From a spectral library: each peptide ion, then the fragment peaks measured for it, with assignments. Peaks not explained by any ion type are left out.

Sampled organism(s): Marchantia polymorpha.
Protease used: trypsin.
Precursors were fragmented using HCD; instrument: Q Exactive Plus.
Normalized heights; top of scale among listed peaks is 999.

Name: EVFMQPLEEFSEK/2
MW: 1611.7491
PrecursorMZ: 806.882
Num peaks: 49
101.071 84 imm(Q)
102.055 16 a1
104.053 72 imm(M)
120.081 328 imm(F)
129.102 15 y1-H2O
130.086 12 y1-NH3
147.112 32 y1
183.148 17 int(PL-CO)
201.123 283 a2
211.107 47 b2-H2O
211.144 19 int(PL)
229.118 344 b2
243.133 18 int(LE)
247.143 17 int(VF)
251.121 142 int(FM-CO)
260.106 97 int(MQ)
276.155 17 y2
279.115 119 int(FM)
340.186 31 int(PLE)
358.175 201 b3-H2O
363.186 57 y3
372.176 10 int(LEE)
376.186 299 b3
407.174 104 int(FMQ)
469.229 46 int(PLEE)
479.230 20 a4
489.215 33 b4-H2O
489.742 40 y8^2
506.245 15 int(VFMQ)
507.227 37 b4
510.255 83 y4
544.765 84 y9-H2O^2
607.290 15 a5
610.777 11 y10-NH3^2
616.297 43 int(PLEEF)
621.289 11 y5-H2O
635.284 20 b5
639.296 86 y5
703.329 21 int(PLEEFS)
750.328 11 y6-H2O
768.339 73 y6
881.425 44 y7
960.459 42 y8-H2O
978.475 999 y8
1088.522 50 y9-H2O
1089.507 202 y9-NH3
1106.535 109 y9
1237.573 147 y10
1384.640 100 y11
P(correct): 99%

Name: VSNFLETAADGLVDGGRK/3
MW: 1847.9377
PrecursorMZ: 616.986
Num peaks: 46
102.055 208 imm(E)
120.081 999 imm(F)
129.102 259 y1-H2O
130.086 163 y1-NH3
147.112 387 y1
159.112 523 a2
173.092 144 int(TA)
185.164 434 int(LV-CO)
187.107 501 b2
202.082 281 int(SN)
213.159 228 int(LV)
215.138 560 int(LE-CO)
225.122 94 int(LE-H2O)
233.164 237 int(FL-CO)
234.123 472 int(NF-CO)
243.133 525 int(LE)
244.130 108 int(TAA)
261.158 141 int(FL)
262.118 197 int(NF)
283.138 191 b3-H2O
301.148 296 b3
349.150 236 int(SNF)
375.200 138 int(NFL)
401.231 122 y8^2
417.256 531 y4
420.222 207 a4
448.218 111 b4
494.261 167 y10^2
529.782 263 y11^2
532.282 546 y5
580.307 653 y12^2
631.353 472 y6
635.823 282 y13-H2O^2
644.826 933 y13^2
692.368 135 y14-H2O^2
701.368 757 y14^2
774.904 407 y15^2
801.457 604 y8
831.926 314 y16^2
866.917 105 y17-NH3^2
875.444 390 y17^2
916.481 392 y9
987.524 390 y10
1058.552 264 y11
1159.596 309 y12
1288.633 172 y13
P(correct): 99%

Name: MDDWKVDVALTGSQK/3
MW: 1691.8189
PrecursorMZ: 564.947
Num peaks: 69
101.071 95 imm(Q)
104.053 968 imm(M)
129.102 551 y1-H2O
130.086 58 y1-NH3
143.118 34 int(VA-CO)
147.112 113 y1
157.133 121 int(AL-CO)
159.077 45 int(TG)
159.091 302 imm(W)
171.112 31 int(VA)
185.127 40 int(AL)
187.107 72 int(VD-CO)
187.144 44 int(LT-CO)
215.102 42 int(VD)
215.138 46 int(LT)
216.098 54 int(SQ)
219.079 182 a2
246.108 29 int(TGS)
247.074 215 b2
257.160 54 y2-H2O
258.144 128 y2-NH3
260.639 67 y5^2
274.118 55 int(DW-CO)
275.171 92 y2
286.142 31 int(DVA)
302.111 48 int(DW)
308.176 46 y6-H2O^2
315.181 103 int(WK)
317.181 57 y6^2
343.196 60 int(KVD)
362.101 161 b3
362.201 132 y3
374.165 75 int(TGSQ)
385.206 40 int(VDVA)
401.217 69 y4-H2O
417.138 62 int(DDW)
419.224 490 y4
442.268 72 int(KVDV)
445.688 93 b7^2
502.264 88 y5-H2O
503.249 34 y5-NH3
520.186 65 a4
520.271 999 y5
529.278 79 int(DWKV)
548.178 75 b4
573.331 165 y11^2
615.349 81 y6-H2O
633.355 588 y6
657.359 28 y12-H2O^2
666.368 111 y12^2
676.273 36 b5
686.381 62 y7-H2O
704.392 393 y7
714.874 29 y13-H2O^2
723.882 80 y13^2
772.388 43 y14-H2O^2
772.883 50 y14-NH3^2
775.344 67 b6
781.397 218 y14^2
803.458 110 y8
890.371 284 b7
900.470 30 y9-H2O
901.460 28 y9-NH3
918.488 264 y9
989.436 111 b8
999.538 46 y10-H2O
1017.556 269 y10
1060.475 181 b9
1145.645 33 y11
P(correct): 99%

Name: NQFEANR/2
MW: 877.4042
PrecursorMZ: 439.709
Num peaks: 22
101.071 215 imm(Q)
102.055 52 imm(E)
112.087 51 imm(R-NH3)
120.081 120 imm(F)
158.092 36 y1-NH3
175.119 358 y1
215.114 28 a2
226.082 280 b2-NH3
243.108 257 b2
272.136 70 y2-NH3
289.162 97 y2
343.172 54 y3-NH3
360.198 455 y3
373.148 32 b3-NH3
373.682 141 y6-H2O^2
390.177 46 b3
471.229 171 y4-H2O
489.240 660 y4
619.283 35 y5-NH3
636.309 999 y5
747.343 76 y6-NH3
764.363 36 y6
P(correct): 99%